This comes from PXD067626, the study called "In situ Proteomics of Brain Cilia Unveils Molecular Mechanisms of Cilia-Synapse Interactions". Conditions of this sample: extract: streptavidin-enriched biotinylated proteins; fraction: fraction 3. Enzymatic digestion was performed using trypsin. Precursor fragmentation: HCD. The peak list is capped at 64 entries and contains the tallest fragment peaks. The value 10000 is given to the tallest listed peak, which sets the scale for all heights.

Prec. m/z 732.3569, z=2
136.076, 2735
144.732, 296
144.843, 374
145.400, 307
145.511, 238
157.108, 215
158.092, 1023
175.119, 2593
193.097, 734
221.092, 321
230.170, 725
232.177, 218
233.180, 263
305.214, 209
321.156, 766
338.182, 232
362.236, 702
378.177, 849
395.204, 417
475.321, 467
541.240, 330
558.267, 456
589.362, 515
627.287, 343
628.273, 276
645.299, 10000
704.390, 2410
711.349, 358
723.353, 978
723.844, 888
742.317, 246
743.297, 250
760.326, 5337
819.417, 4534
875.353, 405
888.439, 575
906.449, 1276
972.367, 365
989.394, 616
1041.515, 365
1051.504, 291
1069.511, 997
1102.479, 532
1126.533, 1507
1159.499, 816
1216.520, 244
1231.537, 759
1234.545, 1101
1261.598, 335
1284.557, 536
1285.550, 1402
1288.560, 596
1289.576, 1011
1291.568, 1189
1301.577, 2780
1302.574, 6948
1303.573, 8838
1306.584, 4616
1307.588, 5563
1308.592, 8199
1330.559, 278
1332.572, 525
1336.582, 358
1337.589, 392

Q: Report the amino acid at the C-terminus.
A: Arginine (R)

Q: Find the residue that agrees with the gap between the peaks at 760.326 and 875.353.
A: The gap amounts to 115.027; the matching residue is aspartate (D) at residue mass 115.027.

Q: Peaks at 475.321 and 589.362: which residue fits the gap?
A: Delta = 114.041; match: asparagine (N) (residue mass 114.043).

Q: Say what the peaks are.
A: imm(Y) = 136.076, y1-H2O+ = 157.108, y1-NH3+ = 158.092, y1+ = 175.119, YG-CO internal = 193.097, YG internal = 221.092, intact tag = 305.214, y2-NH3+ = 321.156, y2+ = 338.182, b1+ = 362.236, y3-NH3+ = 378.177, y3+ = 395.204, b2+ = 475.321, y4-NH3+ = 541.240, y4+ = 558.267, b3+ = 589.362, y5-H2O+ = 627.287, y5-NH3+ = 628.273, y5+ = 645.299, b4+ = 704.390, precursor-H2O++ = 723.353, precursor-NH3++ = 723.844, y6-H2O+ = 742.317, y6-NH3+ = 743.297, y6+ = 760.326, b5+ = 819.417, y7+ = 875.353, b6-H2O+ = 888.439, b6+ = 906.449, y8-NH3+ = 972.367, y8+ = 989.394, a7+ = 1041.515, b7-H2O+ = 1051.504, b7+ = 1069.511, y9+ = 1102.479, b8+ = 1126.533

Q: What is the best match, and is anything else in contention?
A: [+304.2071]-GLNDDSYGYR (confidence 0.99)